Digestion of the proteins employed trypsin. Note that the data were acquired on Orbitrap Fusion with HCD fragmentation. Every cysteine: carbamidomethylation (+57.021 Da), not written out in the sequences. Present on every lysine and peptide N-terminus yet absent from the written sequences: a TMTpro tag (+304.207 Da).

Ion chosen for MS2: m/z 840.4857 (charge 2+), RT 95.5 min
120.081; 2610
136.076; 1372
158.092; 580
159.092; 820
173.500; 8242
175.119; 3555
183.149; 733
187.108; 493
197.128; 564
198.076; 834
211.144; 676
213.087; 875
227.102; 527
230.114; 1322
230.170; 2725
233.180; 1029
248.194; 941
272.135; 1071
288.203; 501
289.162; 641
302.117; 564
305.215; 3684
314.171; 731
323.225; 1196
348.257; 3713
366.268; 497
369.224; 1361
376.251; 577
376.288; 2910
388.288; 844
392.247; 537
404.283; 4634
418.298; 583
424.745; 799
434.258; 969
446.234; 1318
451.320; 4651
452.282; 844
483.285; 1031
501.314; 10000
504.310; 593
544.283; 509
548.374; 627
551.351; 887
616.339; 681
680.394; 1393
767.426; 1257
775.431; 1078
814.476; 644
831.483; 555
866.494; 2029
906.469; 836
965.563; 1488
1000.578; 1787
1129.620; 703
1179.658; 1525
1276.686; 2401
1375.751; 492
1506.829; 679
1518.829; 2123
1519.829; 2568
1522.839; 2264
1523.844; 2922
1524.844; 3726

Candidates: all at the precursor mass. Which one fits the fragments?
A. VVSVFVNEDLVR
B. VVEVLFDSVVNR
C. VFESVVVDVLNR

Option: C; peptide: VFESVVVDVLNR. The counts of b and y ions that match are 3 for A, 4 for B and 15 for C.

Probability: 99%
Identified fragments:
175.119,y1
289.162,y2
501.314,y4
616.339,y5
814.476,y7
1000.578,y9
1129.620,y10
1276.686,y11
404.283,b1
551.351,b2
680.394,b3
767.426,b4
866.494,b5
965.563,b6
1179.658,b8
158.092,y1-NH3
272.135,y2-NH3
376.288,a1
831.483,parent-H2O^2
314.171,VVD internal
120.081,F immonium
305.215,intact tag